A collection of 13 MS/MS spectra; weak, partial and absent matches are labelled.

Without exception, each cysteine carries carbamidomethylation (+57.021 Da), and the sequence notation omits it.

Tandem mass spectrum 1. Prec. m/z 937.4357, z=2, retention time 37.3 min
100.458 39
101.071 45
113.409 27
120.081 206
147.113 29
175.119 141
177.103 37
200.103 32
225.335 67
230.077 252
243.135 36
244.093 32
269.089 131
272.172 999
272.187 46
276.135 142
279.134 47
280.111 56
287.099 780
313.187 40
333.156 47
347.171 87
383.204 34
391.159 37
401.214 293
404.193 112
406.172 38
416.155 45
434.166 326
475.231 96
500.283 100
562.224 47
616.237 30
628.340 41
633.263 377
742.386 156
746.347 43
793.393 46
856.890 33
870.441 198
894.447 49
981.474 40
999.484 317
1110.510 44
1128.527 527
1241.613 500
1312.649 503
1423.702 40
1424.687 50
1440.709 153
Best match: (carb)-DAGFQALEEQNQVEPR - 0.80
Measured neutral mass: 1872.857 Da
Ion assignments: 101.071 (imm Q) | 120.081 (imm F) | 175.119 (y1) | 200.103 (internal QA) | 230.077 (b2) | 243.135 (internal LE) | 269.089 (b3-18) | 272.172 (y2) | 276.135 (internal FQ) | 287.099 (b3) | 313.187 (internal QAL) | 333.156 (internal GFQ) | 347.171 (internal FQA) | 383.204 (y3-18) | 401.214 (y3) | 404.193 (internal AGFQ) | 406.172 (a4) | 416.155 (b4-18) | 434.166 (b4) | 500.283 (y4) | 562.224 (b5) | 616.237 (b6-17) | 628.340 (y5) | 633.263 (b6) | 742.386 (y6) | 746.347 (b7) | 870.441 (y7) | 981.474 (y8-18) | 999.484 (y8) | 1110.510 (y9-18) | 1128.527 (y9) | 1241.613 (y10) | 1312.649 (y11) | 1440.709 (y12)

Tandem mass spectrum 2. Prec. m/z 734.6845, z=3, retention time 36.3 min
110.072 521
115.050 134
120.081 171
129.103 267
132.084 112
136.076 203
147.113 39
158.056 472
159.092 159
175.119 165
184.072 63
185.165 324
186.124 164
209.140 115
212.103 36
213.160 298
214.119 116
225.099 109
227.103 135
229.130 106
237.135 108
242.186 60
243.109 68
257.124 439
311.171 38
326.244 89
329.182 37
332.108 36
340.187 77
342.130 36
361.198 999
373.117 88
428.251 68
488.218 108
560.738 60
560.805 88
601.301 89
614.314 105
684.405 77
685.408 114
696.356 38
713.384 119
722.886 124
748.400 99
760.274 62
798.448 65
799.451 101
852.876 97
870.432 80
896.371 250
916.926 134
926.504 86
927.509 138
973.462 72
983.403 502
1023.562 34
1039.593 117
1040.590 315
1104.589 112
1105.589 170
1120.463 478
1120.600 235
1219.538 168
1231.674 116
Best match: (carb)-NVLKEENIVHSYPCDWR - 0.90
Elemental formula: C96H144N28O30S | Precursor mass error: -0.3 ppm | Matched intensity: 59% | From protein: Isoleucine--tRNA ligase, mitochondrial (Iars2, Q8BIJ6) | Protein positions: 452-468 | Measured neutral mass: 2201.032 Da
Ion assignments: 110.072 (imm H) | 136.076 (imm Y) | 158.056 (b1) | 159.092 (imm W) | 175.119 (y1) | 185.165 (internal VL-28) | 209.140 (internal VH-28) | 213.160 (internal VL) | 225.099 (internal HS) | 229.130 (a2) | 237.135 (internal VH) | 242.186 (internal LK) | 257.124 (b2) | 361.198 (y2) | 373.117 (internal PCD) | 560.738 (y8^2+) | 852.876 (y13^2+) | 870.432 (b7) | 896.371 (y6) | 916.926 (y14^2+) | 973.462 (y15^2+) | 983.403 (y7) | 1120.463 (y8) | 1219.538 (y9)

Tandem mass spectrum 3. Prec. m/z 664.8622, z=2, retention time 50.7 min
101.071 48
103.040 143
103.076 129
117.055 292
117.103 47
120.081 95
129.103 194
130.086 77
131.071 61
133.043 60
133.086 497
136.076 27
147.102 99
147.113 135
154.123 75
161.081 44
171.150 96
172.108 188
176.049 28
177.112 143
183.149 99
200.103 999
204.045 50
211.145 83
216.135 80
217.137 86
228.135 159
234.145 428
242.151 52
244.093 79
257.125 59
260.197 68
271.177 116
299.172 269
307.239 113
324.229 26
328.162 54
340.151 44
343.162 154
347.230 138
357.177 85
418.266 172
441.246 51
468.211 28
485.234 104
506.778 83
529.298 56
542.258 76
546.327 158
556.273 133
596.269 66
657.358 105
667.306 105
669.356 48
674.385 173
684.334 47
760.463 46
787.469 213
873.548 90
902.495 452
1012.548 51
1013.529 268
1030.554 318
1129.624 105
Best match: (carb)-GVVQDLQQAISK - 0.85
Elemental formula: C56H97N17O20 | Precursor mass error: +0.2 ppm | Matched intensity: 66% | From protein: Elongation factor 1-delta (Eef1d, P57776) | Protein positions: 96-107 | Measured neutral mass: 1327.710 Da
Ion assignments: 101.071 (imm Q) | 129.103 (y1-18) | 130.086 (y1-17) | 147.113 (y1) | 172.108 (a2) | 200.103 (b2) | 216.135 (y2-18) | 228.135 (internal VQ) | 234.145 (y2) | 242.151 (internal LQ) | 244.093 (internal QD) | 257.125 (internal QQ) | 271.177 (a3) | 299.172 (b3) | 328.162 (internal QQA) | 343.162 (internal VQD) | 347.230 (y3) | 357.177 (internal QDL) | 418.266 (y4) | 441.246 (internal LQQA) | 485.234 (internal QDLQ) | 506.778 (y9-18^2+) | 529.298 (y5-17) | 542.258 (b5) | 546.327 (y5) | 657.358 (y6-17) | 674.385 (y6) | 787.469 (y7) | 902.495 (y8) | 1012.548 (y9-18) | 1013.529 (y9-17) | 1030.554 (y9) | 1129.624 (y10)

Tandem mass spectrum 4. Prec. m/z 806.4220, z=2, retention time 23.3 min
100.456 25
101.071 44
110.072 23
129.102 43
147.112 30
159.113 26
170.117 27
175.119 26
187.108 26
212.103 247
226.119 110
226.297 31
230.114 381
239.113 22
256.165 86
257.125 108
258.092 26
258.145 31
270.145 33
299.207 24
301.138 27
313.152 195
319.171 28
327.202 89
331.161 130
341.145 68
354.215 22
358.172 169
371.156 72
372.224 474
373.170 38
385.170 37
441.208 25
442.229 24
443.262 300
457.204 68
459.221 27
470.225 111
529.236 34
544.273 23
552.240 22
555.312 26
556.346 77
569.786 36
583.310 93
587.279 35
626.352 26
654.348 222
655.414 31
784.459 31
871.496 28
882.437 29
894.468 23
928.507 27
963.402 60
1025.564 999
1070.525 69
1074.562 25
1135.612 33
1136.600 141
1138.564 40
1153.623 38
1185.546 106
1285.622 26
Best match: (carb)-SVTQQPGSEVIAPQK - 0.90
Elemental formula: C68H114N20O25 | Precursor mass error: +1.9 ppm | Matched intensity: 73% | From protein: Valine--tRNA ligase (Vars1, Q9Z1Q9) | Protein positions: 215-229 | Measured neutral mass: 1610.829 Da
Ion assignments: 101.071 (imm Q) | 129.102 (y1-18) | 147.112 (y1) | 212.103 (b2-18) | 226.119 (internal QP) | 230.114 (b2) | 257.125 (internal QQ) | 258.145 (y2-17) | 313.152 (b3-18) | 331.161 (b3) | 354.215 (y3-18) | 358.172 (internal TQQ) | 371.156 (internal PGSE) | 372.224 (y3) | 373.170 (internal GSEV) | 441.208 (b4-18) | 443.262 (y4) | 459.221 (b4) | 470.225 (internal PGSEV) | 556.346 (y5) | 583.310 (internal PGSEVI) | 587.279 (b5) | 655.414 (y6) | 784.459 (y7) | 871.496 (y8) | 928.507 (y9) | 1025.564 (y10) | 1135.612 (y11-18) | 1136.600 (y11-17) | 1153.623 (y11)

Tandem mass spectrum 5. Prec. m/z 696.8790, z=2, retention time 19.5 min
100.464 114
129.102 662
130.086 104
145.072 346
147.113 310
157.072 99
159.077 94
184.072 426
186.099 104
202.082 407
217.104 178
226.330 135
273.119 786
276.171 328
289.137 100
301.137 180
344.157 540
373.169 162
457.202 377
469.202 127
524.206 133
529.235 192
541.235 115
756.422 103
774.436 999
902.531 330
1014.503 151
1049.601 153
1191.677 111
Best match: (carb)-SAAAFKPVGSTSVK - 0.40
Measured neutral mass: 1391.743 Da
Ion assignments: 129.102 (y1-18) | 130.086 (y1-17) | 147.113 (y1) | 184.072 (b2-18) | 202.082 (b2) | 273.119 (b3) | 276.171 (internal FK) | 344.157 (b4) | 756.422 (y8-18) | 774.436 (y8) | 902.531 (y9) | 1049.601 (y10) | 1191.677 (y12)

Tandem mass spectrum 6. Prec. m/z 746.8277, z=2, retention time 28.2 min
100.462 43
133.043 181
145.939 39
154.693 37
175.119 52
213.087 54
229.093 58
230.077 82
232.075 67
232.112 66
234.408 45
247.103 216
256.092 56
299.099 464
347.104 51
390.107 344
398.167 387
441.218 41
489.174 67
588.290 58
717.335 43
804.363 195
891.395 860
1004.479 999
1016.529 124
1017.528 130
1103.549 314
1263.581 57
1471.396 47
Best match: (carb)-DACVISSEFHER - 0.80
Measured neutral mass: 1491.641 Da
Ion assignments: 133.043 (imm C(cam)) | 175.119 (y1) | 230.077 (b2) | 232.075 (internal AC) | 390.107 (b3) | 441.218 (y3) | 489.174 (b4) | 588.290 (y4) | 717.335 (y5) | 804.363 (y6) | 891.395 (y7) | 1004.479 (y8) | 1103.549 (y9) | 1263.581 (y10)

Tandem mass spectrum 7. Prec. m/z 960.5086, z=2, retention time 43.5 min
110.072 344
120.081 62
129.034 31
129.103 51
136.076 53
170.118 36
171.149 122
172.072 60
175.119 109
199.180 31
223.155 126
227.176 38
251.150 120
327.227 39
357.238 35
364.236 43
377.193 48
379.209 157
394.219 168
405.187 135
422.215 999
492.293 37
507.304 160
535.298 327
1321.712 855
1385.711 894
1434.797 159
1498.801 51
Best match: (carb)-QLHIPTM(ox)ENGPELILR - 0.40
Measured neutral mass: 1919.003 Da
Ion assignments: 110.072 (imm H) | 172.072 (b1) | 175.119 (y1) | 199.180 (internal LI-28) | 223.155 (internal LH-28) | 227.176 (internal LI) | 251.150 (internal LH) | 364.236 (internal LHI) | 394.219 (a3) | 405.187 (b3-17) | 422.215 (b3) | 507.304 (a4) | 535.298 (b4) | 1321.712 (y12-64) | 1385.711 (y12) | 1434.797 (y13-64) | 1498.801 (y13)

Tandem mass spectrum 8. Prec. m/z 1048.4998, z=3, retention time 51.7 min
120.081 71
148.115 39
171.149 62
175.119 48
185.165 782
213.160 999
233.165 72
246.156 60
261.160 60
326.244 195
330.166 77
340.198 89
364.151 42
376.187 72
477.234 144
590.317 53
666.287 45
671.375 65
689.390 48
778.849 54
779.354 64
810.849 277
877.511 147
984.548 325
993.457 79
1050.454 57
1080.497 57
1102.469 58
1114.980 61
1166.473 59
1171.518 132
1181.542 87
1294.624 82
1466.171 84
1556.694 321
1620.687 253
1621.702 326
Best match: not identified
Measured neutral mass: 3142.478 Da

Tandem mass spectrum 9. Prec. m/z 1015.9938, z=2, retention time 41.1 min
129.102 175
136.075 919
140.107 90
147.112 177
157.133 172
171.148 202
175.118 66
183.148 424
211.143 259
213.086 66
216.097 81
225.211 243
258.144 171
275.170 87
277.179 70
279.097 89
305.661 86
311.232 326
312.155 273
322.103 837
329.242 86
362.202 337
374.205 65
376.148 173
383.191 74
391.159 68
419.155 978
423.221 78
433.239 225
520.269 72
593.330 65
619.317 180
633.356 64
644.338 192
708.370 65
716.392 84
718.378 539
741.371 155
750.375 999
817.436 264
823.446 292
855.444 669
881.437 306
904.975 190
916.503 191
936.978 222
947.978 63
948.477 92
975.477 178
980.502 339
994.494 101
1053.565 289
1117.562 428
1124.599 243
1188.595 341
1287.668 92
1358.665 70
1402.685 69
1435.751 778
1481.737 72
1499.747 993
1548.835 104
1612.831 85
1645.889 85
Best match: (carb)-DYPLPDVAHVTM(ox)LSASQK - 0.90
Elemental formula: C88H139N23O30S | Precursor mass error: -2.4 ppm | Matched intensity: 86% | From protein: Cytochrome c oxidase subunit 4 isoform 1, mitochondrial (Cox4i1, P19783) | Protein positions: 43-60 | Measured neutral mass: 2029.973 Da
Ion assignments: 129.102 (y1-18) | 136.075 (imm Y) | 147.112 (y1) | 183.148 (internal PL-28) | 211.143 (internal PL) | 213.086 (internal PD) | 216.097 (internal SQ) | 258.144 (y2-17) | 275.170 (y2) | 312.155 (internal PDV) | 322.103 (b2) | 362.202 (y3) | 374.205 (internal YPL) | 383.191 (internal PDVA) | 391.159 (a3) | 419.155 (b3) | 423.221 (internal PLPD) | 433.239 (y4) | 520.269 (y5) | 593.330 (internal PLPDVA) | 619.317 (internal PDVAHV) | 633.356 (y6) | 644.338 (y12^2+) | 716.392 (y7-64) | 718.378 (y14-64^2+) | 741.371 (y14-18^2+) | 750.375 (y14^2+) | 817.436 (y8-64) | 823.446 (y16-64^2+) | 855.444 (y16^2+) | 881.437 (y8) | 904.975 (y17-64^2+) | 916.503 (y9-64) | 936.978 (y17^2+) | 980.502 (y9) | 1053.565 (y10-64) | 1117.562 (y10) | 1124.599 (y11-64) | 1188.595 (y11) | 1287.668 (y12) | 1402.685 (y13) | 1435.751 (y14-64) | 1481.737 (y14-18) | 1499.747 (y14) | 1548.835 (y15-64) | 1612.831 (y15) | 1645.889 (y16-64)

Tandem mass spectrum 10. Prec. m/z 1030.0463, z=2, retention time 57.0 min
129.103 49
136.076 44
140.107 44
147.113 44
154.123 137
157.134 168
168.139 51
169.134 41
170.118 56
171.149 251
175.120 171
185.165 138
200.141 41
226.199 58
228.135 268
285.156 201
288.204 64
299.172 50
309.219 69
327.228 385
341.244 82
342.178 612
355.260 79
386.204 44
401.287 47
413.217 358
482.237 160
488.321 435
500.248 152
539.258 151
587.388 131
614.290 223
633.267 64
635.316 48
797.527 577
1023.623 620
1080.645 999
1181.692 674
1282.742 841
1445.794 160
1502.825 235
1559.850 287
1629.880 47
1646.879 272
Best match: (carb)-ALGGASGGYTTGPEPLVSLLR - 0.85
Elemental formula: C90H147N25O30 | Precursor mass error: +1.7 ppm | Matched intensity: 81% | From protein: 2-amino-3-ketobutyrate coenzyme A ligase, mitochondrial (Gcat, O88986) | Protein positions: 263-283 | Measured neutral mass: 2058.078 Da
Ion assignments: 136.076 (imm Y) | 175.120 (y1) | 200.141 (a2) | 228.135 (b2) | 285.156 (b3) | 288.204 (y2) | 299.172 (internal LGGA) | 342.178 (b4) | 401.287 (y3) | 413.217 (b5) | 482.237 (b6-18) | 488.321 (y4) | 500.248 (b6) | 539.258 (b7-18) | 587.388 (y5) | 614.290 (b8) | 797.527 (y7) | 1023.623 (y9) | 1080.645 (y10) | 1181.692 (y11) | 1282.742 (y12) | 1445.794 (y13) | 1502.825 (y14) | 1559.850 (y15) | 1646.879 (y16)

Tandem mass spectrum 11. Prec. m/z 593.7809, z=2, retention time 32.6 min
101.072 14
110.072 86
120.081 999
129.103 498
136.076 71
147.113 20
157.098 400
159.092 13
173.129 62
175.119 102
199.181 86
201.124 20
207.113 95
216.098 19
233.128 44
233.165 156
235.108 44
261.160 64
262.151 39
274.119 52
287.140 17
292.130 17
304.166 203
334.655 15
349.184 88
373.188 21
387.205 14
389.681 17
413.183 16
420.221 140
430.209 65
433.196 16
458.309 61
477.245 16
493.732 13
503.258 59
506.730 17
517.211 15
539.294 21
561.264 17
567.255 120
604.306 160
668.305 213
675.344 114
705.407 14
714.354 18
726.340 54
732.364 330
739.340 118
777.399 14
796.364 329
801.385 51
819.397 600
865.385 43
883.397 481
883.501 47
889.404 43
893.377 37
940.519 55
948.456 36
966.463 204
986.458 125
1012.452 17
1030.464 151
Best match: (carb)-LFSGATM(ox)ASSR - 0.85
Elemental formula: C48H79N15O18S | Precursor mass error: +2.0 ppm | Matched intensity: 81% | From protein: Mitochondrial dicarboxylate carrier (Slc25a10, Q9QZD8) | Protein positions: 159-169 | Measured neutral mass: 1185.547 Da
Ion assignments: 120.081 (imm F) | 129.103 (a1) | 157.098 (b1) | 175.119 (y1) | 207.113 (internal FS-28) | 216.098 (internal SGA) | 235.108 (internal FS) | 262.151 (y2) | 274.119 (internal FSG-18) | 292.130 (internal FSG) | 304.166 (b2) | 334.655 (y6^2+) | 349.184 (y3) | 373.188 (b3-18) | 389.681 (y8-18^2+) | 420.221 (y4) | 430.209 (b4-18) | 433.196 (y9-18^2+) | 503.258 (y5-64) | 506.730 (y10-18^2+) | 567.255 (y5) | 604.306 (y6-64) | 668.305 (y6) | 675.344 (y7-64) | 732.364 (y8-64) | 739.340 (y7) | 796.364 (y8) | 819.397 (y9-64) | 865.385 (y9-18) | 883.397 (y9) | 966.463 (y10-64) | 1012.452 (b10) | 1030.464 (y10)

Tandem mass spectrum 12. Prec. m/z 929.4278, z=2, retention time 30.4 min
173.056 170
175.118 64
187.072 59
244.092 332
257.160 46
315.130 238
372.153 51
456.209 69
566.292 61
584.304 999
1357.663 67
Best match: (carb)-EAAGEGPVLYEDPPDQK - 0.40
Measured neutral mass: 1856.841 Da
Ion assignments: 173.056 (b1) | 187.072 (internal GE) | 244.092 (b2) | 257.160 (y2-18) | 315.130 (b3) | 372.153 (b4) | 566.292 (y5-18) | 584.304 (y5) | 1357.663 (y12)

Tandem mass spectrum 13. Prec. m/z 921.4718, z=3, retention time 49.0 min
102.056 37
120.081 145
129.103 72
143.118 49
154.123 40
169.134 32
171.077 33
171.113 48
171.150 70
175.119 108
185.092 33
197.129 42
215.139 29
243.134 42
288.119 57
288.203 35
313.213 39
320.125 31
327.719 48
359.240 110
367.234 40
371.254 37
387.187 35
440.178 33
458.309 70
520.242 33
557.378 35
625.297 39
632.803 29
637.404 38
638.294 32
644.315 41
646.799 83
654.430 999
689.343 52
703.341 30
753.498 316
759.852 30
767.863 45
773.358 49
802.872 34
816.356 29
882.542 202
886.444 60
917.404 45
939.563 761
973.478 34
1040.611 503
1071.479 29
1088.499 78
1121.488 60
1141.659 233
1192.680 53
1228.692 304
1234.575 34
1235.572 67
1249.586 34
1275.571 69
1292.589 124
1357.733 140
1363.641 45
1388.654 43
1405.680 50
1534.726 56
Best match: (carb)-KTFSHELSDFGLESTTGEVPVVAIR - 0.70
Measured neutral mass: 2761.394 Da
Ion assignments: 102.056 (imm E) | 120.081 (imm F) | 143.118 (internal GL-28) | 169.134 (internal VP-28) | 171.113 (internal GL) | 175.119 (y1) | 197.129 (internal VP) | 215.139 (internal EL-28) | 243.134 (internal EL) | 288.119 (internal TGE) | 288.203 (y2) | 320.125 (internal DFG) | 327.719 (y6^2+) | 359.240 (y3) | 367.234 (internal PVVA) | 387.187 (internal GLES) | 458.309 (y4) | 557.378 (y5) | 637.404 (y6-17) | 644.315 (b5) | 646.799 (b11^2+) | 654.430 (y6) | 703.341 (b12^2+) | 753.498 (y7) | 767.863 (b13^2+) | 773.358 (b6) | 802.872 (b14-17^2+) | 882.542 (y8) | 886.444 (b7) | 939.563 (y9) | 973.478 (b8) | 1040.611 (y10) | 1071.479 (b9-17) | 1088.499 (b9) | 1141.659 (y11) | 1228.692 (y12) | 1235.572 (b10) | 1275.571 (b11-17) | 1292.589 (b11) | 1357.733 (y13) | 1388.654 (b12-17) | 1405.680 (b12) | 1534.726 (b13)

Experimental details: Sample source (organism): Mus musculus. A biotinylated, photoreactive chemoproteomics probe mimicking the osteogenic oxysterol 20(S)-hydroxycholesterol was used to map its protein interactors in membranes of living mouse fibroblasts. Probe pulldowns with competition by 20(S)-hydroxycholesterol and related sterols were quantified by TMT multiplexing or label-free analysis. Sample conditions: strain: NIH3T3; material: cell lysate; extract: biotinylated 20(S)-hydroxycholesterol probe pulldown. The sample was digested using trypsin. These are HCD spectra.